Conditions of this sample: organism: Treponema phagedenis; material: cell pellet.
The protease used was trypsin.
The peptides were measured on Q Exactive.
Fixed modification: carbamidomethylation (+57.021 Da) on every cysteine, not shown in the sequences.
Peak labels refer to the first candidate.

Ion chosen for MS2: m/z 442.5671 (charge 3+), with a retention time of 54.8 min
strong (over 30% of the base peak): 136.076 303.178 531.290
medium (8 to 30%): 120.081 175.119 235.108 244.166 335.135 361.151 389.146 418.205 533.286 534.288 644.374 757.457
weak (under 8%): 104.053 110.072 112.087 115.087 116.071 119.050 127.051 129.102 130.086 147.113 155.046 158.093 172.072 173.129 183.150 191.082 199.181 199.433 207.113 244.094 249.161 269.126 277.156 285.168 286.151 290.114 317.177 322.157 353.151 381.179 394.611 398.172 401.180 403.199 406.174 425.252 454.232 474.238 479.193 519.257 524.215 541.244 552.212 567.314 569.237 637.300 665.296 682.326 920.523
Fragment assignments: 175.119 y1, 303.178 y2, 418.205 y3, 531.290 y4, 644.374 y5, 757.457 y6, 920.523 y7, 172.072 b2, 335.135 b3, 406.174 b4, 569.237 b5, 682.326 b6, 158.093 y1-NH3, 285.168 y2-H2O, 286.151 y2-NH3, 401.180 y3-NH3, 155.046 b2-NH3, 389.146 b4-NH3, 552.212 b5-NH3, 665.296 b6-NH3, 541.244 a5, 207.113 int. YA-CO, 235.108 int. YA, 244.094 int. DQ, 249.161 int. YL-CO, 277.156 int. YL, 398.172 int. YAY, 112.087 imm. R-NH3, 136.076 imm. Y
Top hit: GNYAYLIIDQR
How sure: 0.99
Calculated monoisotopic mass: 1324.6776 Da | Precursor mass error: +1.4 ppm | Explained intensity: 68% | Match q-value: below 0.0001 | Neutral mass: 1324.679 Da | Residues whose order the peaks leave open: G1-N2